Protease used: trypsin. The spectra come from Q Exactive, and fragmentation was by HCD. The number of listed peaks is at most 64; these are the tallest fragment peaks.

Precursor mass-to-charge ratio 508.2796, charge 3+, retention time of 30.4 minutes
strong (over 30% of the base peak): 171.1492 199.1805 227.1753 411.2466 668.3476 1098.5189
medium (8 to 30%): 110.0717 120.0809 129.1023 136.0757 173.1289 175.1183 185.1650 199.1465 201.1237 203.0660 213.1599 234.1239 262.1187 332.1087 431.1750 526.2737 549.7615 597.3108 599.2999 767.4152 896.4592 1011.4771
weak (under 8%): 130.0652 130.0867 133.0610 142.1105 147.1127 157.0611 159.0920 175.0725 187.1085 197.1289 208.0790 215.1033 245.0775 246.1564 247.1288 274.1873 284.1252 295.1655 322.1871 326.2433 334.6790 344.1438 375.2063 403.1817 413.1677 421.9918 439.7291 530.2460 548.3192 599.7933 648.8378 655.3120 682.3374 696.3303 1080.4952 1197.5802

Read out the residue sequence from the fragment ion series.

The precursor has m/z 508.2796 and charge 3+, which gives a neutral mass of 1521.817 Da.

y ladder, read from the C-terminal end, beginning with water plus a proton (19.018):
y1 175.1183: +156.1005 = R
y2 274.1873: +99.0690 = V
y3 411.2466: +137.0593 = H
y4 526.2737: +115.0271 = D
y5 597.3108: +71.0371 = A
y6 668.3476: +71.0368 = A
y7 767.4152: +99.0676 = V
y8 896.4592: +129.0440 = E
y9 1011.4771: +115.0179 = D
y10 1098.5189: +87.0418 = S
y11 1197.5802: +99.0613 = V
Step from the final y ion to the whole peptide (MH+): 325.24 = a gap that this step does not resolve

Reading the b ions from the N-terminus, with a proton (1.007) as the start:
b2 227.1753: +226.1680 = perhaps L/I + L/I
b3 326.2433: +99.0680 = V

Together the steps give (226.1680 Da)VVSDEVAADHVR, with each open stretch written as its mass.

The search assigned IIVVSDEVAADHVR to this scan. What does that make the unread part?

Gap 226.1680 -> II (226.168)
The peptide's calculated mass is 1521.815 Da.

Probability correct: 0.99
Ions assigned: [(175.1183, "y1"), (274.1873, "y2"), (411.2466, "y3"), (526.2737, "y4"), (597.3108, "y5"), (668.3476, "y6"), (334.6790, "y6++"), (767.4152, "y7"), (896.4592, "y8"), (1011.4771, "y9"), (1098.5189, "y10"), (549.7615, "y10++"), (1197.5802, "y11"), (599.2999, "y11++"), (227.1753, "b2"), (326.2433, "b3"), (375.2063, "y7-H2O++"), (439.7291, "y8-H2O++"), (199.1805, "a2"), (175.0725, "int SD-CO"), (185.1650, "int IV-CO"), (187.1085, "int VS"), (203.0660, "int SD"), (213.1599, "int IV"), (245.0775, "int DE"), (332.1087, "int SDE"), (344.1438, "int DEV"), (431.1750, "int VSDE"), (110.0717, "imm(H)")]